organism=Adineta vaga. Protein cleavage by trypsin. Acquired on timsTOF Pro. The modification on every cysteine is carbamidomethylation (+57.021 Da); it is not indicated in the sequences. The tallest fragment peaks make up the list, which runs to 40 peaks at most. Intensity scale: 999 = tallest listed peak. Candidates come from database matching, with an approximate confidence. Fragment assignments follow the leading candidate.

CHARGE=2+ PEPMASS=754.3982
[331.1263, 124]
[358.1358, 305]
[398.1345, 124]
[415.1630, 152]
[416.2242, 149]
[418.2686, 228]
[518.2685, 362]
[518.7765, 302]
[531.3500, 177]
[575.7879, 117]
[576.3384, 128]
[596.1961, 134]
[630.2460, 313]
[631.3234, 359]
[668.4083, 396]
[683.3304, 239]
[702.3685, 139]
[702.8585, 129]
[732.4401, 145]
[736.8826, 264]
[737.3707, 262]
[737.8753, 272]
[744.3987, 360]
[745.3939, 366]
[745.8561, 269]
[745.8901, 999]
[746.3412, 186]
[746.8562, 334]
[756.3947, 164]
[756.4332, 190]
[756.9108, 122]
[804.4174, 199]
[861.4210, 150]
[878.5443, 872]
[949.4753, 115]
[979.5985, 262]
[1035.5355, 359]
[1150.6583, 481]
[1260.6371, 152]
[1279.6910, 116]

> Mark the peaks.
745.8901 (precursor-NH3++) | 878.5443 (y8) | 1150.6583 (y11) | 668.4083 (y6) | 745.3939 (precursor-H2O++) | 630.2460 (b6) | 358.1358 (b3) | 979.5985 (y9) | 418.2686 (y4) | 531.3500 (y5) | 1260.6371 (b12) | 415.1630 (b4) | 398.1345 (b4-NH3) | 1279.6910 (y12)

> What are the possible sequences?
NNEGNTPLHLAVTK
Conf.: confident, 99%